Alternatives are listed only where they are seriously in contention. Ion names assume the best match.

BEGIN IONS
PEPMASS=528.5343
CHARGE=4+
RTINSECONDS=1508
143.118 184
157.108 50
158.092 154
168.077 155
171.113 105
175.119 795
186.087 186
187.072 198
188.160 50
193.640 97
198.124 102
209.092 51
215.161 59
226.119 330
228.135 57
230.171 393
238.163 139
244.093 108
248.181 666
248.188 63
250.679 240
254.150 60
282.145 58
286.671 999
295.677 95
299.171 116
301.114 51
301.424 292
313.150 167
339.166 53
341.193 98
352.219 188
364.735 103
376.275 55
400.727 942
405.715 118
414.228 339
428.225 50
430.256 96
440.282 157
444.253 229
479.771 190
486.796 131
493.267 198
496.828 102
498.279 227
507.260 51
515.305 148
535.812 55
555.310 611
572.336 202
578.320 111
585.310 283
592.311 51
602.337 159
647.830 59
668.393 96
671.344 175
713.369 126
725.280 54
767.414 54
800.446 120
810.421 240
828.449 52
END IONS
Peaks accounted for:
143.118  int(GI-CO)
157.108  y1-H2O
158.092  y1-NH3
171.113  int(GI)
175.119  y1
186.087  int(QG)
187.072  int(AD)
193.640  b1++
198.124  int(PQ-CO)
226.119  int(PQ)
228.135  int(GIG)
230.171  whole tag
244.093  int(N(deam)Q)
286.671  b3++
299.171  int(QGI)
301.114  int(N(deam)QG)
313.150  int(PQS)
341.193  int(PSR)
400.727  b5++
405.715  y7-NH3++
414.228  y7++
428.225  int(SPSR)
440.282  b2-NH3
493.267  b7++
498.279  y4-NH3
507.260  y9++
515.305  y4
555.310  b3-NH3
572.336  b3
578.320  b9++
585.310  y5-NH3
592.311  y11++
602.337  y5
647.830  y12-NH3++
668.393  b4-NH3
713.369  y6-NH3
800.446  b5
810.421  y7-NH3
Match: (tmt)-RADLN(deam)QGIGEPQSPSRR [very strong]
Modifications: a TMT 6/10/11-plex tag on the N-terminus and deamidation on N5; Elemental formula: C84[13C]4H148N29[15N]O30; Share of listed intensity explained: 71%; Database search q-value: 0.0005; Protein match: EF-hand domain-containing protein D2 (Efhd2, Q9D8Y0); Organism: Mus musculus; Order taken from the database: A2-D3, L4-N5, P11-Q12, P14-R16

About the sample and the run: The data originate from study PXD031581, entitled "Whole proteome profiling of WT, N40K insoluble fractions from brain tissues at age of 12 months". The sample was taken from Mus musculus. Conditions of this sample: run type: fraction series; material: hippocampus; time: 12 months of age; extract: RIPA-insoluble fraction (8 M urea, 2% SDS); tmt mix: wild type and N40K transgenic; fraction: 25. The protein sample was treated with trypsin for digestion. Fragment spectra were generated by HCD and measured on Q Exactive HF.